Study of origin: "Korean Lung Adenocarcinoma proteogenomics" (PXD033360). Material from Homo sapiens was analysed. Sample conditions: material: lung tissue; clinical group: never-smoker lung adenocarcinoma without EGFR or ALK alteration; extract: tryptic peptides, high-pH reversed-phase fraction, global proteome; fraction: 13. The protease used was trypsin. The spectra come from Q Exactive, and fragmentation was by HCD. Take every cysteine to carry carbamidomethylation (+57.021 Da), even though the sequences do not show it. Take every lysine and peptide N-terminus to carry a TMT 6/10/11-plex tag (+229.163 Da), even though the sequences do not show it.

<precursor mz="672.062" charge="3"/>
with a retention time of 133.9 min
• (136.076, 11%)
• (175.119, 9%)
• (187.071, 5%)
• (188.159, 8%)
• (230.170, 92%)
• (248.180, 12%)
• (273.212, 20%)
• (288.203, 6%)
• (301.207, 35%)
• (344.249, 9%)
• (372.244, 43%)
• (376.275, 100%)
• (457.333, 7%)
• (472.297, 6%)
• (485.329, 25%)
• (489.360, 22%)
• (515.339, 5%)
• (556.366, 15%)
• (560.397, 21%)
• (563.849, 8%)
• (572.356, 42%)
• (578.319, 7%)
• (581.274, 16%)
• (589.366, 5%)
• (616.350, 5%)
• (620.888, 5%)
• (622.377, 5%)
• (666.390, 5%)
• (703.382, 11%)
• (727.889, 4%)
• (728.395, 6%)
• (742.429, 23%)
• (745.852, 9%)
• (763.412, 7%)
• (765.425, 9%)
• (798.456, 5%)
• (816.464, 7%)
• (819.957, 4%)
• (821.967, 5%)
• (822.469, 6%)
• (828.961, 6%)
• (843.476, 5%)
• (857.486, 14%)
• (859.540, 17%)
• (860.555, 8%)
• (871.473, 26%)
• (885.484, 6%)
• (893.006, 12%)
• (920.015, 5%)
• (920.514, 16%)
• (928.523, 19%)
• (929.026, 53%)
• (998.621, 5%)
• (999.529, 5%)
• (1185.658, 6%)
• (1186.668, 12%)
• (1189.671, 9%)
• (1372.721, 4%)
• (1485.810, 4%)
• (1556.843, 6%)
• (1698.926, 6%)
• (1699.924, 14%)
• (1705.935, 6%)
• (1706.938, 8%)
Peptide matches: {"AAIADAEQRGELAIK": 0.99}
Modifications: only the fixed ones; Chemical formula: C82[13C]8H154N22[15N]2O27; Calculated mass: 2013.1624 Da; From protein: Keratin, type II cytoskeletal 8 (KRT8, P05787); Species: Homo sapiens; Measured neutral mass: 2013.164 Da; Termini: one end was not made by the enzyme
Annotated peaks: y1 (376.275); whole tag (230.170); b2 (372.244); y8^2 (572.356); b1 (301.207); b7 (871.473); b3 (485.329); b6 (742.429); y2 (489.360); y3 (560.397); a1 (273.212); y6 (859.540); b4 (556.366); y14^2 (857.486); y12^2 (765.425); a2 (344.249); b9^2 (578.319); a3 (457.333); b13^2 (763.412); y13^2+i (822.469); b12^2+i (728.395); a7 (843.476); b8 (999.529); AD internal (187.071); y13^2 (821.967); y7-NH3 (998.621); precursor-NH3^3 (666.390); b12^2 (727.889); b14^2 (819.957)